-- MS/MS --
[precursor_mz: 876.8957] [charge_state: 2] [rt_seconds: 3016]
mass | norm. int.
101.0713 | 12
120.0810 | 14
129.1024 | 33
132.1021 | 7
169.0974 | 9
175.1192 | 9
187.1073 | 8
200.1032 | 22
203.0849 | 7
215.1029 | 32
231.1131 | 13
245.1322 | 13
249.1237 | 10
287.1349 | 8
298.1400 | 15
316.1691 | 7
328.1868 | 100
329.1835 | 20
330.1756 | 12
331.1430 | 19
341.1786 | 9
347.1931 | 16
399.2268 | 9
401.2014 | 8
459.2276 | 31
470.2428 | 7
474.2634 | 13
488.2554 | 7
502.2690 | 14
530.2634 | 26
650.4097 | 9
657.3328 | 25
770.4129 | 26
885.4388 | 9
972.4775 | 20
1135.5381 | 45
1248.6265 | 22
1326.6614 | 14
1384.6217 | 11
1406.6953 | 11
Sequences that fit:
1. APEAPDLFAC[+57.0215]ASFDNK [about even, 50%]
Precursor neutral mass: 1751.777 Da
Explained peaks:
  120.08 immonium F
  129.10 y1-H2O
  169.10 b2
  298.14 b3
  1384.62 y12

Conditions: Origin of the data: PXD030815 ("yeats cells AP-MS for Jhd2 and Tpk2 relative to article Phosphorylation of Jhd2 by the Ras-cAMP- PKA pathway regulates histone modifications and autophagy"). Taxon: Saccharomyces cerevisiae. Sample conditions: material: affinity-purified protein complexes from cell lysate; medium: YPD rich medium; time: grown to OD600 1.0; extract: anti-FLAG or IgG bead affinity purification, on-bead trypsin digest. The proteins were cleaved with trypsin. Recorded with HCD fragmentation (instrument: Q Exactive HF).